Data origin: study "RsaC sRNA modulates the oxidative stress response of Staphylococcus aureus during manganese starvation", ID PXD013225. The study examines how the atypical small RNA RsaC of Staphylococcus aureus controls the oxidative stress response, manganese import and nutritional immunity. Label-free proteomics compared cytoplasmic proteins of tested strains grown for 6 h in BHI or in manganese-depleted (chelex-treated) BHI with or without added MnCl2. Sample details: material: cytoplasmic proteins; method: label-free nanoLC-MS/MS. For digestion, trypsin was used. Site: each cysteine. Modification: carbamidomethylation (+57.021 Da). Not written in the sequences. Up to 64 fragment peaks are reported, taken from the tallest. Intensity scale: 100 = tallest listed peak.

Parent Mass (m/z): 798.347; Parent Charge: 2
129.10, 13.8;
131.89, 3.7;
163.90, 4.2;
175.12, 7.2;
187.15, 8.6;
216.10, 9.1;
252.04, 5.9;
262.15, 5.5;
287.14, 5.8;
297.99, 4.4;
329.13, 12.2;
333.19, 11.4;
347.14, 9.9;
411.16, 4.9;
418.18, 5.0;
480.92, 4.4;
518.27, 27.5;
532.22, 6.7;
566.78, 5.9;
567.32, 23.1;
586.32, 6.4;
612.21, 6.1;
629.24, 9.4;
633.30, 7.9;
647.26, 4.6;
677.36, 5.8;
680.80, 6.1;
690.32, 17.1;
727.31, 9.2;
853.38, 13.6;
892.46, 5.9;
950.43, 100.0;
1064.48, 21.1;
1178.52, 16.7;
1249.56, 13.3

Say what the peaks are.
175.12 → y1
262.15 → y2
333.19 → y3
518.27 → y5
633.30 → y6
690.32 → y7
853.38 → y8
950.43 → y9
1064.48 → y10
1178.52 → y11
1249.56 → y12
347.14 → b3
418.18 → b4
532.22 → b5
680.80 → y13-NH3²⁺
329.13 → b3-H2O
629.24 → b6-NH3
216.10 → SQ internal
287.14 → SQA internal

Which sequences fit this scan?
MSQANNPYGDGQASR
Chance of being right: 99%

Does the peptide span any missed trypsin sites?
No site was missed.

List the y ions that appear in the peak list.
y1, y2, y3, y5, y6, y7, y8, y9, y10, y11 and y12.

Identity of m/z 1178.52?
What appears at m/z 1178.52 is y11, namely the last 11 residues (NNPYGDGQASR), charge 1+.